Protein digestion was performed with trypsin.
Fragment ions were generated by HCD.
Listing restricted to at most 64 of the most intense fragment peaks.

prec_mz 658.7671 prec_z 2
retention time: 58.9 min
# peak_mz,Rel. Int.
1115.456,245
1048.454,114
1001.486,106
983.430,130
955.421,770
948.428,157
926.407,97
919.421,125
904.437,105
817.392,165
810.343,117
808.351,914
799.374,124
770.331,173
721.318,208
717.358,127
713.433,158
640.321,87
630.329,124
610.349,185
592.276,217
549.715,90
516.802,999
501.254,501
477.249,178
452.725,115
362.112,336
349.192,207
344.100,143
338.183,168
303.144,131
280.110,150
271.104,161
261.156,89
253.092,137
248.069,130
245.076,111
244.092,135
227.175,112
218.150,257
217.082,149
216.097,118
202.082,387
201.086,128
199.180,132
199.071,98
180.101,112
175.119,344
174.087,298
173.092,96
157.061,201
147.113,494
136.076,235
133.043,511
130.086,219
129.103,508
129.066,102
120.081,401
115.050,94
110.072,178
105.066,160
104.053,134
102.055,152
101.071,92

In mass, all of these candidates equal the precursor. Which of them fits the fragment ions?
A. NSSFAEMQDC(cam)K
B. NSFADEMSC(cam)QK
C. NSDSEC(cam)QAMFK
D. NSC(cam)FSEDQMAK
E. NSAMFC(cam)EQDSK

Result: D, NSC(cam)FSEDQMAK. b and y ions matched to peaks: 3 for A, 3 for B, 3 for C, 11 for D and 3 for E.

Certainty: firm, 99%
Annotation:
147.113	y1 +K
218.150	y2 +A
349.192	y3 +M
477.249	y4 +Q
592.276	y5 +D
721.318	y6 +E
808.351	y7 +S
955.421	y8 +F
1115.456	y9 +C(cam)
202.082	b2 +NS
362.112	b3 +C(cam)
129.103	y1-H2O
130.086	y1-NH3
549.715	y9-NH3 2+
344.100	b3-H2O
174.087	a2
101.071	Q immonium
102.055	E immonium
104.053	M immonium
120.081	F immonium
133.043	C(cam) immonium